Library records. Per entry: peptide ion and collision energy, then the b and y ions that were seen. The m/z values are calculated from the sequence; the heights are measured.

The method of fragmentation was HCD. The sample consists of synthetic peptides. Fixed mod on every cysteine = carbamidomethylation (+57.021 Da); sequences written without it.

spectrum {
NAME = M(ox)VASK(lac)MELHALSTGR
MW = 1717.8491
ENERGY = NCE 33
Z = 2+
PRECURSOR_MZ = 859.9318
m/z | intensity | Ion
--- | --- | ---
175.119 | 736 | y1
247.111 | 609 | b2
318.148 | 676 | b3
333.188 | 180 | y3
420.220 | 537 | y4
533.304 | 299 | y5
604.341 | 643 | y6
701.361 | 219 | y12++
736.880 | 379 | y13++
741.400 | 981 | y7
854.484 | 659 | y8
983.527 | 675 | y9
1114.567 | 1000 | y10
1314.683 | 352 | y11
1401.715 | 753 | y12
1472.753 | 586 | y13
}

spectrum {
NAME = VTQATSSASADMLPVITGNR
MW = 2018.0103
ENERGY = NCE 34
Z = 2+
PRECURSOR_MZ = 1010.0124
m/z | intensity | Ion
--- | --- | ---
175.119 | 353 | y1
201.123 | 36 | b2
329.182 | 100 | b3
346.183 | 145 | y3
400.219 | 117 | b4
447.231 | 311 | y4
501.267 | 38 | b5
560.315 | 164 | y5
659.383 | 48 | y6
756.436 | 1000 | y7
869.520 | 229 | y8
1000.561 | 342 | y9
1115.588 | 312 | y10
1186.625 | 234 | y11
1273.657 | 577 | y12
1344.694 | 317 | y13
1431.726 | 300 | y14
1518.758 | 290 | y15
1619.806 | 239 | y16
1690.843 | 63 | y17
}

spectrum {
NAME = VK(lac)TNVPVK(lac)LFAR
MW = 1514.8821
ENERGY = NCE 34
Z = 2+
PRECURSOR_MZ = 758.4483
m/z | intensity | Ion
--- | --- | ---
175.119 | 61 | y1
246.156 | 24 | y2
300.192 | 243 | b2
393.224 | 39 | y3
401.239 | 70 | b3
451.777 | 30 | y7++
501.311 | 4 | y8++
506.309 | 33 | y4
515.282 | 73 | b4
614.351 | 50 | b5
706.425 | 40 | y5
711.404 | 6 | b6
805.493 | 24 | y6
902.546 | 1000 | y7
1001.614 | 102 | y8
1115.657 | 202 | y9
1216.705 | 605 | y10
1416.821 | 8 | y11
}

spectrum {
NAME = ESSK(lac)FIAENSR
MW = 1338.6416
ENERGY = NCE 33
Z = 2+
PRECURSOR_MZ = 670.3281
m/z | intensity | Ion
--- | --- | ---
175.119 | 126 | y1
217.082 | 29 | b2
262.151 | 50 | y2
326.153 | 9 | b5++
376.194 | 135 | y3
504.230 | 25 | b4
505.237 | 198 | y4
518.775 | 10 | y8++
576.274 | 816 | y5
651.298 | 10 | b5
689.358 | 773 | y6
836.426 | 1000 | y7
1036.542 | 141 | y8
1123.574 | 138 | y9
1210.606 | 12 | y10
}